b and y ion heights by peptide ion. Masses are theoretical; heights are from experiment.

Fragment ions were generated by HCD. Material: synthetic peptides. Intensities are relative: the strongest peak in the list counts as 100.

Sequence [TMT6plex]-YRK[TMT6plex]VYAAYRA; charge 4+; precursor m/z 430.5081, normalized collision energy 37
246.156 6 y2
275.171 18 b2 2+
302.869 7 b3 3+
335.892 4 b4 3+
390.246 10 b5 3+
393.234 25 b1
409.219 52 y3
413.925 21 b6 3+
437.604 39 b7 3+
442.933 3 y9 3+
453.800 3 b3 2+
480.257 100 y4
491.959 34 b8 3+
549.335 7 b2
551.294 78 y5
584.866 3 b5 2+
585.845 10 y8 2+
620.384 10 b6 2+
655.903 15 b7 2+
714.357 34 y6
737.435 3 b8 2+
813.425 10 y7

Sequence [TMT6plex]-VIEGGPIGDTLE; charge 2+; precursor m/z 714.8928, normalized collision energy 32
148.060 6 y1
261.145 21 y2
329.239 9 b1
362.192 2 y3
442.323 13 b2
571.365 15 b3
628.387 11 b4
685.408 100 b5
744.377 3 y7
782.461 9 b6
895.545 86 b7
952.567 21 b8
1067.593 38 b9
1168.641 26 b10

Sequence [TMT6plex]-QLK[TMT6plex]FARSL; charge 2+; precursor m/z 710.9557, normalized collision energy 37
358.229 87 b1
375.235 14 y3
446.272 18 y4
471.313 27 b2
475.803 8 y6 2+
488.323 29 b4 2+
523.842 28 b5 2+
532.345 19 y7 2+
601.892 100 b6 2+
645.408 21 b7 2+
828.571 19 b3
950.598 29 y6
975.639 8 b4
1046.676 20 b5
1063.682 35 y7